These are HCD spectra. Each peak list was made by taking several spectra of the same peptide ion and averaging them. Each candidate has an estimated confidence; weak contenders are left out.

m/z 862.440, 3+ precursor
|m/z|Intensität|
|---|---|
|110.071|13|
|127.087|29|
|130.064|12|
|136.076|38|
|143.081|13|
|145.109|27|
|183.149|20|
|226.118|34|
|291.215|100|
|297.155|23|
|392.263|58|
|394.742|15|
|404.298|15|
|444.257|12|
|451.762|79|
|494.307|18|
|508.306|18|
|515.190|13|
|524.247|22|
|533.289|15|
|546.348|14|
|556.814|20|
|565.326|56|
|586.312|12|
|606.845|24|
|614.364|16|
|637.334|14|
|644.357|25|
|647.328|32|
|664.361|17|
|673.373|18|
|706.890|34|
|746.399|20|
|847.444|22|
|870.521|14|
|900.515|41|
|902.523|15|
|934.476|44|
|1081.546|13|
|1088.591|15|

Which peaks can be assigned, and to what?
145.11 -> intact tag, 394.74 -> b4(2+), 451.76 -> b5(2+), 508.31 -> b6(2+), 533.29 -> y4, 546.35 -> b2, 556.81 -> b7-17(2+), 565.33 -> b7(2+), 606.85 -> b8-18(2+), 647.33 -> y5, 664.36 -> b9-17(2+), 746.40 -> y6, 847.44 -> y7, 902.52 -> b5, 934.48 -> y8, 1081.55 -> y9

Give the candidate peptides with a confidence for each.
1) [+144.1021]-EK[+144.1021]IENLNTNC[+57.0215]FSTVNNMLR	firm, 99%